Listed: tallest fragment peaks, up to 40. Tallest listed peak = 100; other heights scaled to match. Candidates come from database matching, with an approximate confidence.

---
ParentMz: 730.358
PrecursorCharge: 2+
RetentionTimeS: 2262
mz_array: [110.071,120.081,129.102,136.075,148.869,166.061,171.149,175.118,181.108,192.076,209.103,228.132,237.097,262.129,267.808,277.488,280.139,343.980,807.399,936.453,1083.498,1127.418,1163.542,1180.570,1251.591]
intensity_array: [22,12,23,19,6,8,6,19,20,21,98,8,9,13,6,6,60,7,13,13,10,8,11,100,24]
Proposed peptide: AHAPFETQANFAR (90%)
Modified residues: none | Molecular formula: C65H94N20O19 | Monoisotopic mass: 1458.7004 Da | Neutral mass: 1458.701 Da
Annotated peaks: 175.118 [y1]; 936.453 [y8]; 1180.570 [y10]; 209.103 [b2]; 280.139 [b3]; 1163.542 [y10-NH3]; 262.129 [b3-H2O]; 181.108 [a2]; 110.071 [immonium H]; 120.081 [immonium F]

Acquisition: Proteolytic enzyme: trypsin. Fragment spectra were generated by HCD and measured on Q Exactive.